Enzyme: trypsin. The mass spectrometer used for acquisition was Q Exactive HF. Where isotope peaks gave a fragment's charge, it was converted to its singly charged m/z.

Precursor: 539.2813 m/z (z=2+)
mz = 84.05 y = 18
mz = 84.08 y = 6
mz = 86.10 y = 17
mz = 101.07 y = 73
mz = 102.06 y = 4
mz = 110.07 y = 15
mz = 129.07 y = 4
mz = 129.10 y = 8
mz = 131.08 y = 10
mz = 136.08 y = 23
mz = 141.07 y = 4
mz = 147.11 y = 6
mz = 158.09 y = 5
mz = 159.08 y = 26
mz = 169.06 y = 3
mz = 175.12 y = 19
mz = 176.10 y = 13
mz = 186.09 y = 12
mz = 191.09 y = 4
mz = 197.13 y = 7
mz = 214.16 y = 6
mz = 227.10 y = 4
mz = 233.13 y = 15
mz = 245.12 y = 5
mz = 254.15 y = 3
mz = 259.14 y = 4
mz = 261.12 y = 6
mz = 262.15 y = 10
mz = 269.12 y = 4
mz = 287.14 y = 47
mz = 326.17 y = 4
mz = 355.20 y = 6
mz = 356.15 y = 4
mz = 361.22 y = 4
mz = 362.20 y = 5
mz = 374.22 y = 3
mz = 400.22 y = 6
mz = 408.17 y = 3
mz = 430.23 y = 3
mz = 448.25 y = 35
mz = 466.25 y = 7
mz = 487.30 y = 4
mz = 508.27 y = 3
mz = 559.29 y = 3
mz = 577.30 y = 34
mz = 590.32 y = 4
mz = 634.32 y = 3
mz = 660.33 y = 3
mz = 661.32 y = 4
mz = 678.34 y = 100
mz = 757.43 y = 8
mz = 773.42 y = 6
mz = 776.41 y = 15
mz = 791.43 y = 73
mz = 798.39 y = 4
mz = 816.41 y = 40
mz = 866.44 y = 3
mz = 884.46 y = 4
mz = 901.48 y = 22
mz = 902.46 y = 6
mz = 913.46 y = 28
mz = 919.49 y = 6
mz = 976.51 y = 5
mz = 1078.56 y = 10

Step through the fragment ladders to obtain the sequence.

The neutral mass of the precursor (m/z 539.2813, 2+) is 1076.548 Da.

y-ion series, C-terminus onward, starting at 19.018 (water plus a proton):
y1 175.12: +156.10 = R
y2 262.15: +87.03 = S
y3 361.22: +99.07 = V
y4 448.25: +87.03 = S
y5 577.30: +129.05 = E
y6 678.34: +101.04 = T
y7 791.43: +113.09 = L/I
y8 919.49: +128.06 = Q
y9 976.51: +57.02 = G
Between the last y ion and the whole peptide (MH+): 101.05 = T

b series, N-terminal residue first, counted from a proton (1.007):
b2 159.08: +158.07 = a gap (could be A + S, or G + T, in either order)
b3 287.14: +128.06 = Q
b4 400.22: +113.08 = L/I
b ion 816.41: +416.19 = a gap of unknown composition
End of the b ladder to MH+ - H2O: 243.13 = a gap (could be D + K, or R + S, in either order)

Peptide: TGQLTESVSR | calculated mass: 1076.546 Da. The ladders do not distinguish L from I.

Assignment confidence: confident
Interpreted peaks:
84.05,immonium E-H2O
86.10,immonium L/I
101.07,immonium Q
102.06,immonium E
131.08,a2
141.07,b2-H2O
158.09,y1-NH3
159.08,b2
175.12,y1
186.09,internal-GQ
245.12,y2-NH3
259.14,a3
262.15,y2
269.12,b3-H2O
287.14,b3
361.22,y3
400.22,b4
448.25,y4
559.29,y5-H2O
577.30,y5
660.33,y6-H2O
661.32,y6-NH3
678.34,y6
773.42,y7-H2O
791.43,y7
816.41,b8
901.48,y8-H2O
902.46,y8-NH3
919.49,y8
976.51,y9